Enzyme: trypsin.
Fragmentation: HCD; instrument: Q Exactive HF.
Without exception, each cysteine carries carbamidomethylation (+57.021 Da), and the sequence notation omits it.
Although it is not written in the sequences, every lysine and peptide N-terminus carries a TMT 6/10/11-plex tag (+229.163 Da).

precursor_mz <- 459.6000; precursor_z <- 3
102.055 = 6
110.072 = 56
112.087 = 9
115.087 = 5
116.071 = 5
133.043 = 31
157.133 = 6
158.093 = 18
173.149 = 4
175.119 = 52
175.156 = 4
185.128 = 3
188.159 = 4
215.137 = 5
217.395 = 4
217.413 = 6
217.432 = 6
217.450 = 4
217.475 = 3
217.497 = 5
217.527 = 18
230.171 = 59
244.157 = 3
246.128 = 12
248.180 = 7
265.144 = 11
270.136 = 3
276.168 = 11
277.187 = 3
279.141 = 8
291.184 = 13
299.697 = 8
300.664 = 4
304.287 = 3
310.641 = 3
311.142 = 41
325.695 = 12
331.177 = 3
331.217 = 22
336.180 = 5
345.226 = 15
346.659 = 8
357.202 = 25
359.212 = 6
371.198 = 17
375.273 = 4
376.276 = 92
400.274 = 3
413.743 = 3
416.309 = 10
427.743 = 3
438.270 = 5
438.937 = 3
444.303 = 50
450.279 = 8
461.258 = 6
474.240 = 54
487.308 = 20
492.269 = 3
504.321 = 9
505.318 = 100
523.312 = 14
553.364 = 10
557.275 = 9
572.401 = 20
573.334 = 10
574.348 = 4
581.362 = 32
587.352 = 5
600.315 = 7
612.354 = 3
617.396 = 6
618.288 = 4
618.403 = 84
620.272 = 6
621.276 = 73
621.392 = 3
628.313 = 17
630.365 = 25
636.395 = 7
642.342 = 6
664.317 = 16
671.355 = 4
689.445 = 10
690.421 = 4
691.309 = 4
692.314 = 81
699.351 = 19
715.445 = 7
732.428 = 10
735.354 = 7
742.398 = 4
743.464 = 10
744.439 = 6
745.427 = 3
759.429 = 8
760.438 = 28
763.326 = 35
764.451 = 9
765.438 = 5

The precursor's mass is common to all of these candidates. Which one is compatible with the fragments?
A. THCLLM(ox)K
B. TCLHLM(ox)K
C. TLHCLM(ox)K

The peptide is TLHCLM(ox)K (C). A count of matched b and y ions gives 7 for A, 6 for B and 9 for C.

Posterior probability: 0.99
Interpreted peaks:
110.072 → immonium H
133.043 → immonium C(cam)
230.171 → cleaved tag
291.184 → b3(2+)
331.217 → b1
371.198 → b4(2+)
376.276 → y1
416.309 → a2
427.743 → b5(2+)
444.303 → b2
523.312 → y2
553.364 → a3
572.401 → y3-CH4SO
581.362 → b3
636.395 → y3
732.428 → y4-CH4SO